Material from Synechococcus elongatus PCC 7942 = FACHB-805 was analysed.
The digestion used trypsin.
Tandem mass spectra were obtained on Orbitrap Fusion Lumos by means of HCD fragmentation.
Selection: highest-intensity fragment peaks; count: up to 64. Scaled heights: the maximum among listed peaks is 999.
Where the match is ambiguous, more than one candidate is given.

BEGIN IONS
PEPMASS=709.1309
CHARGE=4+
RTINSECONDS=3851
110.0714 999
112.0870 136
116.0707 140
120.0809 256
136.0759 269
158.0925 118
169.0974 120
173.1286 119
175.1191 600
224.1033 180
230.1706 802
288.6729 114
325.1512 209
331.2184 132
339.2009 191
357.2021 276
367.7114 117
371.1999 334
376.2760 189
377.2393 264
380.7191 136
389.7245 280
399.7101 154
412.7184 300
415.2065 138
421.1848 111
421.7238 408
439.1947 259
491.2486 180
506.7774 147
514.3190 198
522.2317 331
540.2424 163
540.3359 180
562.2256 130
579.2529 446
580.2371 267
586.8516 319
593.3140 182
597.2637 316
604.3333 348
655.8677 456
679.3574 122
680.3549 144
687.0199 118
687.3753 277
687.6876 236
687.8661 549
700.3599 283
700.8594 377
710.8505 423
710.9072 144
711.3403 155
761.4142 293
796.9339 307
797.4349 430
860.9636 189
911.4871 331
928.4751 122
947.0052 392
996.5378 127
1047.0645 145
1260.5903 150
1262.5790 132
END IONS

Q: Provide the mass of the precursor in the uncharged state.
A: First m/z − 1.00728, then × 4: 2832.494 Da.

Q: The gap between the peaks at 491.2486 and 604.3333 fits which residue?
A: The difference is 113.0847, which corresponds to leucine or isoleucine (L/I), residue mass 113.0841.

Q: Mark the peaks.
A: 175.1191 (y1+) | 687.3753 (y7+) | 586.8516 (y9++) | 761.4142 (y12++) | 796.9339 (y13++) | 860.9636 (y14++) | 911.4871 (y15++) | 947.0052 (y16++) | 996.5378 (y17++) | 1047.0645 (y18++) | 491.2486 (b2+) | 604.3333 (b3+) | 371.1999 (b4++) | 421.7238 (b5++) | 506.7774 (b7++) | 158.0925 (y1-NH3+) | 540.3359 (b3-CH4SO+) | 412.7184 (b5-H2O++) | 110.0714 (Imm-H) | 112.0870 (Imm-R-NH3) | 120.0809 (Imm-F) | 230.1706 (intact tag) | 797.4349 (y13++ isotope)

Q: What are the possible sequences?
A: [TMT6plex]-M[Oxidation]NIHTVATQAFSDQK[TMT6plex]PGTSGLR 0.99

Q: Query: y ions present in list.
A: y1, y7, y9, y12, y13, y14, y15, y16, y17 and y18.

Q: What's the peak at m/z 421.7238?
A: Assignment for m/z 421.7238: b5++, i.e. the first 5 residues (MNIHT), charge 2+.

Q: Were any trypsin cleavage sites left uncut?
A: No missed sites.

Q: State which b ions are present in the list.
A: b2, b3, b4, b5 and b7.